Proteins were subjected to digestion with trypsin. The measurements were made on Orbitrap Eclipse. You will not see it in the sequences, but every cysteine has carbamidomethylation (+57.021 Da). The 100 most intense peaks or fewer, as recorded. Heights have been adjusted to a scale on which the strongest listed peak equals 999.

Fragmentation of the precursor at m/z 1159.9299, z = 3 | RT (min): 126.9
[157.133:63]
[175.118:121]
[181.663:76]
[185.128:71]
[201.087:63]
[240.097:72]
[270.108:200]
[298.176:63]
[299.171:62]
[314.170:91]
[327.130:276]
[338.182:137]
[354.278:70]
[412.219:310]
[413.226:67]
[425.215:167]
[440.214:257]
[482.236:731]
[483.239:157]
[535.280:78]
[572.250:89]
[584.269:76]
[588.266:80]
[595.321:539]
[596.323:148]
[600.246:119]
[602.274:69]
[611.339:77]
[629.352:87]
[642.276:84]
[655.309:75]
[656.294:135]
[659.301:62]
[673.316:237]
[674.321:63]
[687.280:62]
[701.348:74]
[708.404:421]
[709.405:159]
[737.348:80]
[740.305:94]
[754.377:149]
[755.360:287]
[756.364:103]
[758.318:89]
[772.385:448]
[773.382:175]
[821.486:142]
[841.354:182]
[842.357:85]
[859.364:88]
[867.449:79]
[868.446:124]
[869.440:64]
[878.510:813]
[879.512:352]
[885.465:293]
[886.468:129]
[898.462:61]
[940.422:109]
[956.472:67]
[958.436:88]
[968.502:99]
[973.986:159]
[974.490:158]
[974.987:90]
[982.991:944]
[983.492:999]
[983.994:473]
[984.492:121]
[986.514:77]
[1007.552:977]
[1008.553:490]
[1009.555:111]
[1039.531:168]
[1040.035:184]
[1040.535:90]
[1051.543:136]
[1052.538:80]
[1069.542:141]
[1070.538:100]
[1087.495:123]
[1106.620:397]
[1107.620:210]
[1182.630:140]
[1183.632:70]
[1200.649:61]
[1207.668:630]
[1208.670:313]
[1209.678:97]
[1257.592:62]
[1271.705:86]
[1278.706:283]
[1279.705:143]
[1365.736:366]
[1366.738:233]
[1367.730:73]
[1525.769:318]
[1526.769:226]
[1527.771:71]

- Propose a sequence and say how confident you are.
  ALNSSEAVITTLAELPGDGICSATVEGLILGSYR
Reliability: very strong, 99%

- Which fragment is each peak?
  157.13 a2, 175.12 y1, 185.13 b2, 201.09 internal-EA, 270.11 internal-PGD, 299.17 b3, 314.17 internal-LAE, 327.13 internal-PGDG, 338.18 y2, 425.22 y3, 440.21 internal-PGDGI, 482.24 y4, 483.24 y4 M+1, 584.27 b6-H2O, 595.32 y5, 596.32 y5 M+1, 600.25 internal-PGDGIC, 602.27 b6, 655.31 b7-H2O, 656.29 b7-NH3, 673.32 b7, 674.32 b7 M+1, 708.40 y6, 709.41 y6 M+1, 754.38 b8-H2O, 755.36 b8-NH3, 756.36 b8-NH3 M+1, 772.39 b8, 773.38 b8 M+1, 821.49 y7, 867.45 b9-H2O, 868.45 b9-NH3, 878.51 y8, 879.51 y8 M+1, 885.47 b9, 886.47 b9 M+1, 968.50 b10-H2O, 973.99 y19-H2O++, 974.49 y19-H2O++ M+1, 974.99 y19-H2O++ M+2, 982.99 y19++, 983.49 y19++ M+1, 983.99 y19++ M+2, 984.49 y19++ M+3, 986.51 b10, 1007.55 y9, 1008.55 y9 M+1, 1009.56 y9 M+2, 1039.53 y20++, 1040.04 y20++ M+1, 1040.54 y20++ M+2, 1106.62 y10, 1107.62 y10 M+1, 1182.63 b12-H2O, 1183.63 b12-H2O M+1, 1200.65 b12, 1207.67 y11, 1208.67 y11 M+1, 1209.68 y11 M+2, 1278.71 y12, 1279.71 y12 M+1, 1365.74 y13, 1366.74 y13 M+1, 1367.73 y13 M+2, 1525.77 y14, 1526.77 y14 M+1, 1527.77 y14 M+2

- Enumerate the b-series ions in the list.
  b2, b3, b6, b7, b8, b9, b10 and b12.